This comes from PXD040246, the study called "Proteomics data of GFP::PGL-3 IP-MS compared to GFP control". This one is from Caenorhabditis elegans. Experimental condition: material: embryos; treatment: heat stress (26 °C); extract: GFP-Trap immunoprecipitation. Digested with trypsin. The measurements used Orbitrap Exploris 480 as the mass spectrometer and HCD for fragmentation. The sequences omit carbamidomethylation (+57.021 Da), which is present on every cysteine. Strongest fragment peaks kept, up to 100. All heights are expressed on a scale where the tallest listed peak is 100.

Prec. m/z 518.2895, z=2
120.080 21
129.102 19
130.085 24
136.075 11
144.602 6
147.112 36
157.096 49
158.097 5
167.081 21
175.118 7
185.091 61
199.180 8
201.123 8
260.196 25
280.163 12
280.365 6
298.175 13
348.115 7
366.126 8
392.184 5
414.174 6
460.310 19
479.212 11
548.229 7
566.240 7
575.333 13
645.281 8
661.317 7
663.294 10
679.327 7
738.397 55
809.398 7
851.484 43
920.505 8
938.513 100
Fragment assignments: y1-H2O at 129.102, y1-NH3 at 130.085, imm. Y at 136.075, y1 at 147.112, a2 at 157.096, b2-H2O at 167.081, b2 at 185.091, int. SI at 201.123, y2 at 260.196, b3-H2O at 280.163, b3 at 298.175, int. YDS-H2O at 348.115, int. YDS at 366.126, y4 at 460.310, int. SIYD at 479.212, y5 at 575.333, b6-H2O at 645.281, b6 at 663.294, y6 at 738.397, y7 at 851.484, y8-H2O at 920.505, y8 at 938.513
Peptide: PSIYDSILK [95%]
Mods: none
Formula: C48H78N10O15
Monoisotopic mass: 1034.5648 Da
Mass error: -0.4 ppm
Specificity: one end was not made by the enzyme
Order not shown by the fragments: none